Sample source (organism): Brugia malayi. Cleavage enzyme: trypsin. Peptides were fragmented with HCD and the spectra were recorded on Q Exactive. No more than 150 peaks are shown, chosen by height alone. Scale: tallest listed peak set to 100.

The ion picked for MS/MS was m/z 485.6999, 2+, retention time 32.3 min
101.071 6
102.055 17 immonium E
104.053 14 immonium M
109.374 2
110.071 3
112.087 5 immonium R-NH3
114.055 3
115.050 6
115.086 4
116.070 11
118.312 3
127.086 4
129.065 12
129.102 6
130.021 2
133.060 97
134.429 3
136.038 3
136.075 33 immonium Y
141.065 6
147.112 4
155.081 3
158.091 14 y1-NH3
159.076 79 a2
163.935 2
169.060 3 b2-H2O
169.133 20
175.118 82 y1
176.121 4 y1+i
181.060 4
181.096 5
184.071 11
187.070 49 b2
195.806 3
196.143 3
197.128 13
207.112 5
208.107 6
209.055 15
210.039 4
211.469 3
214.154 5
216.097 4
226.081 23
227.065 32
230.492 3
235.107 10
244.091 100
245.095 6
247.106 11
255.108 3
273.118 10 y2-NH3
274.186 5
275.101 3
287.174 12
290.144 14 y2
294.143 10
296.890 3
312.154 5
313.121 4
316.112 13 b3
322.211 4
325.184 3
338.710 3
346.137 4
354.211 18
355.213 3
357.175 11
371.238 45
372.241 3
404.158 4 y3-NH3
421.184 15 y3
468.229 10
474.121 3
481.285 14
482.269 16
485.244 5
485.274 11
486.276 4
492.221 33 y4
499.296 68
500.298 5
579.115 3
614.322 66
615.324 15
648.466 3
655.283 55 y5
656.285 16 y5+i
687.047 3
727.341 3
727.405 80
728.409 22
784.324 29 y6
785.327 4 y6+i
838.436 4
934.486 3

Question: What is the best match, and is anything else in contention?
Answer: DAEYAMDR
Reliability: secure
Further peaks fit a co-eluting peptide: DQLDQPVR (2+, m/z 485.75): b2 244.091, y2 274.186, b3 357.175, y3 371.238, y4 499.296, y5 614.322, y6 727.405